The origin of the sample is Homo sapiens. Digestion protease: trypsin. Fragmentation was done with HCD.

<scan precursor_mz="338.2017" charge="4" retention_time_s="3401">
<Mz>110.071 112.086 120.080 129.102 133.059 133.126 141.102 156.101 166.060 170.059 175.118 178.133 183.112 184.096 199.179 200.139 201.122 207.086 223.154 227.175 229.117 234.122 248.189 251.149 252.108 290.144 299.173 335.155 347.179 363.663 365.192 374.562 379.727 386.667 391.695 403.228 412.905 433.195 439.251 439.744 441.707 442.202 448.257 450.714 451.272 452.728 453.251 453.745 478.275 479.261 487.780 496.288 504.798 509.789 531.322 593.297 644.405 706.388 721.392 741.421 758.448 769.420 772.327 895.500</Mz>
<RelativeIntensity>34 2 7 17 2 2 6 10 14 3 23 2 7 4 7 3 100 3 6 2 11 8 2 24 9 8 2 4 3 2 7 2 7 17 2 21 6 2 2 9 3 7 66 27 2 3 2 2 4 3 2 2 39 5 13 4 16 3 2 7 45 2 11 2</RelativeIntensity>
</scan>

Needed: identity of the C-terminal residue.
R = arginine.

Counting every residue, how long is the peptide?
11 residues.

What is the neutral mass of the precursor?
Neutral mass = 4 × (m/z − 1.00728) = 1348.778 Da.

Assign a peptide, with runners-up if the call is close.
{"IDIIHNLKLDR": 0.99}

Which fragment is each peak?
imm. H	110.07
imm. R-NH3	112.09
y1	175.12
int(II-CO)	199.18
a2	201.12
int(IH-CO)	223.15
int(II)	227.18
b2	229.12
int(IH)	251.15
int(HN)	252.11
y2	290.14
y7+++	299.17
int(IHN)	365.19
y9+++	374.56
y6++	379.73
y3	403.23
y10+++	412.91
y7-H2O++	439.25
y7-NH3++	439.74
y7++	448.26
int(IIHN)	478.28
int(DIIH)	479.26
y8-NH3++	496.29
y8++	504.80
y4	531.32
y5	644.41
b6	706.39
y6-NH3	741.42
y6	758.45
y7	895.50

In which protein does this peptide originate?
YEATS domain-containing protein 2 (YEATS2, Q9ULM3), residues 301 to 311.

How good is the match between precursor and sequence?
Error in ppm: -3.7 (calculated m/z 338.2029).

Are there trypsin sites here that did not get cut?
Missed after K8; count 1.

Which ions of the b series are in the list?
b2 and b6.